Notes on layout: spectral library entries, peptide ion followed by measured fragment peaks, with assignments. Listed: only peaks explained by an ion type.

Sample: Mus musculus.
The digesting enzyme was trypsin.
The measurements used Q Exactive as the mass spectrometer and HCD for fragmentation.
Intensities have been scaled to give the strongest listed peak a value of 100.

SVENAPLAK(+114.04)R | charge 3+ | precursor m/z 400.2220
84.045  17 "E-H2O immonium"
86.097  68 "L/I immonium"
87.056  26 "N immonium"
102.055  16 "E immonium"
158.092  7 "y1-NH3+"
159.113  100 "a2+"
175.119  18 "y1+"
186.087  2 "int(NA)"
187.107  22 "b2+"
226.082  15 "int(EN-H2O)"
244.092  18 "int(EN)"
297.120  7 "int(ENA-H2O)"
315.129  9 "int(ENA)"
349.719  36 "y5++"
385.235  3 "y6++"
417.256  11 "y2+"
488.294  40 "y3+"
501.232  9 "b5+"
601.378  22 "y4+"
698.431  53 "y5+"
769.469  8 "y6+"
P(correct): 99%